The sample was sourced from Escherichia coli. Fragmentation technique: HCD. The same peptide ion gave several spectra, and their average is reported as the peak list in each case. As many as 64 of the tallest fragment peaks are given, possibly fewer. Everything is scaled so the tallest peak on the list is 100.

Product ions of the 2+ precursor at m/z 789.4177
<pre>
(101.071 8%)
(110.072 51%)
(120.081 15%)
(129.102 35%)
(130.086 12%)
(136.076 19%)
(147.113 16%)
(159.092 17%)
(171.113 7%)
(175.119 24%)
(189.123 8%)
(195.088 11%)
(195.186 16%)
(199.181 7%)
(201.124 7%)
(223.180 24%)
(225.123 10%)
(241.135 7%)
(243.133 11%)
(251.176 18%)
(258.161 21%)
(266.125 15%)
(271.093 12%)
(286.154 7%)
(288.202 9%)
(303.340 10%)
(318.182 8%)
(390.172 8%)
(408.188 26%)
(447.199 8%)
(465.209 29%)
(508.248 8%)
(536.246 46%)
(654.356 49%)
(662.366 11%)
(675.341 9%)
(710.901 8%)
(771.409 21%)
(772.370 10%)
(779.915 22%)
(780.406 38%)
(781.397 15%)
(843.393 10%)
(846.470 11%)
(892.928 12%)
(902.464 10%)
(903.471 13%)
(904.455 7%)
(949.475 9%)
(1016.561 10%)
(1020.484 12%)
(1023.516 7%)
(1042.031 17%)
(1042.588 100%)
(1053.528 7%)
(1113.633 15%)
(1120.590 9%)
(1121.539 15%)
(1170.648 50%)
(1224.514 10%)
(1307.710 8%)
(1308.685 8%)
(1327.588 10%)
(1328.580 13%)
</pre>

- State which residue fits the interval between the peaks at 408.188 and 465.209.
  It works out to 57.021, which fits glycine (G) (residue mass 57.021).

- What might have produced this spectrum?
  [+42.0106]-DIHGAPVGDTLTLAR [99%]

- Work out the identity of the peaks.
  1042.588 -> y10, 110.072 -> Imm-H, 1170.648 -> y12, 654.356 -> y13^2, 536.246 -> b5, 780.406 -> precursor-H2O^2, 465.209 -> b4, 408.188 -> b3, 175.119 -> y1, 266.125 -> internal HGA, 1113.633 -> y11, 243.133 -> a2, 195.088 -> internal HG, 846.470 -> y8, 1307.710 -> y13, 508.248 -> a5, 447.199 -> b4-H2O, 710.901 -> y14^2